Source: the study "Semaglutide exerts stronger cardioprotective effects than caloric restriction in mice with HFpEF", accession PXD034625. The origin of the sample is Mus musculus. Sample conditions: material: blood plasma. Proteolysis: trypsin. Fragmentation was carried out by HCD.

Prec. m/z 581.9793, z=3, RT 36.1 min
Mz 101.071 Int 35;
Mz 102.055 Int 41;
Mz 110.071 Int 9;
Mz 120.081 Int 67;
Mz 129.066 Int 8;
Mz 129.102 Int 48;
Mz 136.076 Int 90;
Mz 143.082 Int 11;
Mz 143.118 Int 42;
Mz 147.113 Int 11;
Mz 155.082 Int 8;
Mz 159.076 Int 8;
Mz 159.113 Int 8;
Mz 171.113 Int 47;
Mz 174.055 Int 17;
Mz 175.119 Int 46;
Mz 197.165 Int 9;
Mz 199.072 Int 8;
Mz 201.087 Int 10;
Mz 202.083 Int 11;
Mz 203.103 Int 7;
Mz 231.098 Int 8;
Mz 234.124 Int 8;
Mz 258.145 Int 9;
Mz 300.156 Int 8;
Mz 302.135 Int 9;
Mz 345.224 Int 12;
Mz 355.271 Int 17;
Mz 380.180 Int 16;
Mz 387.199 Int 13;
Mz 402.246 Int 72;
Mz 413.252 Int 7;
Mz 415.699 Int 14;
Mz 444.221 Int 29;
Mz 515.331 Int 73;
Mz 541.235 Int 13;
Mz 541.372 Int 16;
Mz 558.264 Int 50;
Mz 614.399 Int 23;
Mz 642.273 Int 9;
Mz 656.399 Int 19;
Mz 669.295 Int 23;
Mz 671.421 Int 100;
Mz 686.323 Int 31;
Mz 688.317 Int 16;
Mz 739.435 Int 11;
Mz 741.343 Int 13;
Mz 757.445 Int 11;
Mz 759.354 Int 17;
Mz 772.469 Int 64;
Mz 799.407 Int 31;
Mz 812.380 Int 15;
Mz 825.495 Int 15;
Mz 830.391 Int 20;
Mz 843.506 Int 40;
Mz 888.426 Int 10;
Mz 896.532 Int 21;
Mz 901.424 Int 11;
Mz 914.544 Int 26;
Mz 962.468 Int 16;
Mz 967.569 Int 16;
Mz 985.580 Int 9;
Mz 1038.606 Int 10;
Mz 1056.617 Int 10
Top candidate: VAETGTEAAAATGVIGGIR [99%]
Chemical formula: C73H126N22O27
Bond coverage: 13 of 18
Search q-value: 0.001
Organism: Mus musculus
Assignments:
102.055: immonium E
143.082: internal AA
143.118: a2
159.076: internal TG
171.113: b2
175.119: y1
201.087: internal AE
203.103: internal ET-CO
231.098: internal ET
258.145: internal TGV
300.156: b3
302.135: internal AET
345.224: y3
402.246: y4
413.252: y9-H2O 2+
515.331: y5
614.399: y6
671.421: y7
688.317: b7
741.343: b8-H2O
759.354: b8
772.469: y8
812.380: b9-H2O
825.495: y9-H2O
830.391: b9
843.506: y9
896.532: y10-H2O
901.424: b10
914.544: y10
967.569: y11-H2O
985.580: y11
1038.606: y12-H2O
1056.617: y12